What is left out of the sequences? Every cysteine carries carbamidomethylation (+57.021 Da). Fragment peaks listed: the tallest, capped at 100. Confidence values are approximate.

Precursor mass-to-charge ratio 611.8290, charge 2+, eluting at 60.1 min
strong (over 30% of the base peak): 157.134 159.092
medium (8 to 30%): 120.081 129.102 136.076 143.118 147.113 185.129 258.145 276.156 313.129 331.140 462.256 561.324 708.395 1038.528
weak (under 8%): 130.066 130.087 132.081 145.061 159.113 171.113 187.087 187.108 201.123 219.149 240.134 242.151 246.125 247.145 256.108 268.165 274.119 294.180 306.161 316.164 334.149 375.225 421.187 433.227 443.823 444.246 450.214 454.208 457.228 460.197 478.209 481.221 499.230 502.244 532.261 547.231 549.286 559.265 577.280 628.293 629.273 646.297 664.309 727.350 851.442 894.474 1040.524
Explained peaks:
y1 +K 147.113
y2 +E 276.156
y3 +V 375.225
y4 +S 462.256
y5 +V 561.324
y6 +F 708.395
y7 +W 894.474
y9 +GS 1038.528
b2 +AI 185.129
b3 +G 242.151
y1-18 129.102
y1-17 130.087
y2-18 258.145
y4-18 444.246
a2 157.134
int(IG-28) 143.118
int(GS) 145.061
int(VS-28) 159.113
int(IG) 171.113
int(VS) 187.108
int(FV-28) 219.149
int(SW-28) 246.125
int(FV) 247.145
int(SW-18) 256.108
int(SW) 274.119
int(GSW-18) 313.129
int(GSW) 331.140
int(SWF) 421.187
int(WFV) 433.227
int(GSWF) 478.209
F immonium 120.081
W immonium 159.092
Peptide call: AIGSWFVSVEK
Estimated probability: 99%
Runners-up: none
Mods: none | Calculated monoisotopic mass: 1221.6394 Da | Share of listed intensity explained: 84% | Bonds covered: 9 of 10 | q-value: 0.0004 | Measured neutral mass: 1221.643 Da | Stretches of unproven order: A1-I2

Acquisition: Recorded for this sample: material: cell pellet. For digestion, trypsin was used. For these measurements the instrument was Q Exactive.